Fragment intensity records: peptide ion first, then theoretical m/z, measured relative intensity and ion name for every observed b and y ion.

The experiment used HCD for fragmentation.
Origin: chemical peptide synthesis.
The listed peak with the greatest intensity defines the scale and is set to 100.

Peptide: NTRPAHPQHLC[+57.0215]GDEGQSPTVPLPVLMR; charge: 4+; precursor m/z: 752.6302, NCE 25
175.119 2 y(1)
216.098 1 b(2)
306.159 1 y(2)
308.186 6 y(5) 2+
364.728 1 y(6) 2+
372.199 1 b(3)
413.254 15 y(7) 2+
419.243 1 y(3)
462.789 5 y(8) 2+
495.565 1 b(13) 3+
518.312 1 y(4)
520.263 1 b(9) 2+
538.579 2 b(14) 3+
540.289 1 b(5)
557.587 3 b(15) 3+
561.839 17 y(10) 2+
576.805 2 b(10) 2+
600.273 15 b(16) 3+
605.355 3 y(11) 2+
615.365 23 y(5)
629.283 26 b(17) 3+
656.820 1 b(11) 2+
661.634 3 b(18) 3+
677.348 7 b(6)
695.317 11 b(19) 3+
728.340 2 b(20) 3+
728.449 2 y(6)
742.844 7 b(13) 2+
760.691 1 b(21) 3+
807.366 6 b(14) 2+
825.502 100 y(7)
835.876 6 b(15) 2+
899.906 26 b(16) 2+
902.459 1 b(8)
924.570 4 y(8)
943.422 31 b(17) 2+
991.948 1 b(18) 2+
1042.472 5 b(19) 2+
1092.006 8 b(20) 2+
1122.670 11 y(10)
1209.702 1 y(11)

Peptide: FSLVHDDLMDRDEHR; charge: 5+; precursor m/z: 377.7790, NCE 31
156.593 2 y(2) 2+
175.119 36 y(1)
221.114 2 y(3) 2+
235.108 3 b(2)
312.178 28 y(2)
356.678 19 y(5) 2+
414.191 19 y(6) 2+
441.220 10 y(3)
479.712 29 y(7) 2+
480.209 100 y(11) 3+
513.232 11 y(12) 3+
536.254 25 y(8) 2+
550.927 1 y(13) 3+
556.247 4 y(4)
593.767 21 y(9) 2+
651.281 51 y(10) 2+
719.810 16 y(11) 2+
769.344 1 y(12) 2+

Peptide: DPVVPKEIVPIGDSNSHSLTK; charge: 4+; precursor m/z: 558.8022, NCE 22
147.113 1 y(1)
213.087 2 b(2)
248.160 1 y(2)
293.171 1 y(5) 2+
312.155 7 b(3)
361.245 1 y(3)
393.709 1 y(7) 2+
411.224 9 b(4)
419.214 64 y(12) 3+
437.225 1 y(8) 2+
439.753 7 b(8) 2+
448.277 1 y(4)
452.237 3 y(13) 3+
489.287 15 b(9) 2+
494.738 1 y(9) 2+
508.277 1 b(5)
523.249 9 y(10) 2+
537.813 2 b(10) 2+
579.791 6 y(11) 2+
585.336 1 y(5)
594.355 1 b(11) 2+
607.995 11 y(17) 3+
628.318 100 y(12) 2+
636.372 1 b(6)
641.018 6 y(18) 3+
672.367 1 y(6)
674.041 5 y(19) 3+
677.852 3 y(13) 2+
706.392 1 y(20) 3+
734.394 1 y(14) 2+
765.414 2 b(7)
786.410 1 y(7)
798.915 1 y(15) 2+
873.442 1 y(8)
878.498 14 b(8)
911.489 1 y(17) 2+
977.567 12 b(9)
1045.491 3 y(10)
1158.575 1 y(11)

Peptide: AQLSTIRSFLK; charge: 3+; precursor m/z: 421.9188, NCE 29
147.113 43 y(1)
200.103 40 b(2)
204.136 12 y(3) 2+
260.197 14 y(2)
313.187 4 b(3)
432.769 13 y(7) 2+
476.285 63 y(8) 2+
532.827 100 y(9) 2+
596.856 6 y(10) 2+
650.398 6 y(5)
763.482 8 y(6)
864.530 12 y(7)
951.562 25 y(8)

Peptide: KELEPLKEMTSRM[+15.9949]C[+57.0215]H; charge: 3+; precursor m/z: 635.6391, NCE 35
156.077 100 y(1)
258.145 11 b(2)
316.107 5 y(2)
371.229 7 b(3)
500.271 11 b(4)
597.324 4 b(5)
598.254 11 y(9) 2+
654.797 3 y(10) 2+
703.323 35 y(11) 2+
706.276 7 y(5)
710.408 9 b(6)
767.844 4 y(12) 2+
807.324 9 y(6)
888.908 5 y(14) 2+
938.364 10 y(7)
1067.407 11 y(8)

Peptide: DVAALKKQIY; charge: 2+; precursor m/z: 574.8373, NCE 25
182.081 17 y(1)
215.103 63 b(2)
286.140 49 b(3)
295.165 23 y(2)
357.177 40 b(4)
396.753 2 y(6) 2+
423.224 3 y(3)
427.758 8 b(8) 2+
432.271 18 y(7) 2+
467.790 100 y(8) 2+
484.300 79 b(9) 2+
517.324 32 y(9) 2+
551.319 15 y(4)
598.356 1 b(6)
679.414 23 y(5)
726.451 9 b(7)
792.498 23 y(6)
854.509 18 b(8)
863.535 18 y(7)
934.572 29 y(8)
967.594 3 b(9)

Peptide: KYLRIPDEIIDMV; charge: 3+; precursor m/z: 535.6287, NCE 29
118.086 29 y(1)
249.127 8 y(2)
508.282 9 b(8) 2+
564.824 25 b(9) 2+
621.366 11 b(10) 2+
674.435 3 b(5)
678.880 100 b(11) 2+
744.400 12 b(12) 2+
886.515 2 b(7)
1015.557 4 b(8)
1128.641 4 b(9)
1356.752 2 b(11)

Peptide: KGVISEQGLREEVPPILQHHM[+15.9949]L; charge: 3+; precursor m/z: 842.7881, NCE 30
132.102 4 y(1)
186.124 19 b(2)
279.137 24 y(2)
285.192 43 b(3)
398.276 37 b(4)
416.196 79 y(3)
485.308 8 b(5)
502.771 14 y(8) 2+
551.297 100 y(9) 2+
553.255 39 y(4)
599.333 8 b(11) 2+
614.351 13 b(6)
663.854 79 b(12) 2+
713.388 96 b(13) 2+
761.915 41 b(14) 2+
794.398 14 y(6)
799.431 48 b(8)
810.441 28 b(15) 2+
866.983 34 b(16) 2+
892.977 8 y(15) 2+
923.525 31 b(17) 2+
957.007 12 y(16) 2+
987.555 33 b(18) 2+
1004.535 33 y(8)
1021.528 15 y(17) 2+
1056.084 41 b(19) 2+
1065.044 49 y(18) 2+
1101.587 56 y(9)
1121.586 25 y(19) 2+
1171.120 12 y(20) 2+
1199.631 46 y(21) 2+
1200.656 23 y(10)
1326.701 19 b(12)
1425.770 25 b(13)

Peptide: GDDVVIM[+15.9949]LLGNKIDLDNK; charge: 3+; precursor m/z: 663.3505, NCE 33
147.113 14 y(1)
173.056 32 b(2)
261.156 43 y(2)
288.083 100 b(3)
376.183 14 y(3)
387.151 36 b(4)
486.219 8 b(5)
489.267 21 y(4)
508.772 10 y(9) 2+
565.314 8 y(10) 2+
604.294 26 y(5)
621.856 15 y(11) 2+
695.374 29 y(12) 2+
717.378 15 y(6)
746.339 2 b(7)
751.916 44 y(13) 2+
801.450 49 y(14) 2+
845.473 7 y(7)
850.984 6 y(15) 2+
908.498 7 y(16) 2+
959.516 6 y(8)
1016.537 51 y(9)
1129.621 26 y(10)
1242.705 24 y(11)
1389.741 6 y(12)